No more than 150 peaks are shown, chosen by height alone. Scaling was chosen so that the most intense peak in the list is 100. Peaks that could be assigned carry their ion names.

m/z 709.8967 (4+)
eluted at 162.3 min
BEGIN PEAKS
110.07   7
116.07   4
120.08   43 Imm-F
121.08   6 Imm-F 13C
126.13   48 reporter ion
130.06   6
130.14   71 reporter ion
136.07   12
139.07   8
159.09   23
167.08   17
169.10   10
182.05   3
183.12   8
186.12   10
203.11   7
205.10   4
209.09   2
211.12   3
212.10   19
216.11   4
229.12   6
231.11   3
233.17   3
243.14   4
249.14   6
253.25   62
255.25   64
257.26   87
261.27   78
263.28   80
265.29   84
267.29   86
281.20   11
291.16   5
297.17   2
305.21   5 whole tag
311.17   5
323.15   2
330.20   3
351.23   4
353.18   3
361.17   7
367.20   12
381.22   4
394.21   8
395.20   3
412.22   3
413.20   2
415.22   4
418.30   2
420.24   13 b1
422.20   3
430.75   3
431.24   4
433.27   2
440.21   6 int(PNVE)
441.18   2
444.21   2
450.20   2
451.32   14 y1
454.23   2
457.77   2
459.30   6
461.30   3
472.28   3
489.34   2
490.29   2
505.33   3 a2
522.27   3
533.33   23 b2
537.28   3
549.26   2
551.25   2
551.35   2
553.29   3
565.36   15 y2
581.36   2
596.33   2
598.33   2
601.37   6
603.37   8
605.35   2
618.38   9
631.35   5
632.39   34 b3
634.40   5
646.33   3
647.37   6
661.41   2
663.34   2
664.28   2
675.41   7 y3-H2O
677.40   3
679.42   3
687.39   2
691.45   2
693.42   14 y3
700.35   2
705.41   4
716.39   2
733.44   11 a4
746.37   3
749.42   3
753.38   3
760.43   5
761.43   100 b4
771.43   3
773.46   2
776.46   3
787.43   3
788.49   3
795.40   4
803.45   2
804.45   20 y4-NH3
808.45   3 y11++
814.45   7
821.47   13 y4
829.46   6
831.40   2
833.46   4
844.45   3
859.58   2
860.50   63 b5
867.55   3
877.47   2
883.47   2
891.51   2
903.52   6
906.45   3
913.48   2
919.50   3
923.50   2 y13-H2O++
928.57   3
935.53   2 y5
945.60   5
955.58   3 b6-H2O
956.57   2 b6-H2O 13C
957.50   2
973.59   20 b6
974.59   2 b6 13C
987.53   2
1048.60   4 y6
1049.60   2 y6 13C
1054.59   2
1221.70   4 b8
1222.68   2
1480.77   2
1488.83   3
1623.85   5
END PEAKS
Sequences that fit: {"[+304.2071]-DIVEVLFTQPNVELNQQNK[+304.2071]": "99%"}
Elemental formula: C114[13C]14H208N28[15N]4O39
Mass error: -1.8 ppm
Intensity explained: 35%
Source protein: Osteoclast-stimulating factor 1 (Ostf1, G3ICW1)
Residues the ladder does not order: F7-T8, Q9-E13

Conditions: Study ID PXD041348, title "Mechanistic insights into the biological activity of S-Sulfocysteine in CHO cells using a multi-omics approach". The sample comes from Cricetulus griseus. Enzyme: trypsin. MS instrument: timsTOF Pro.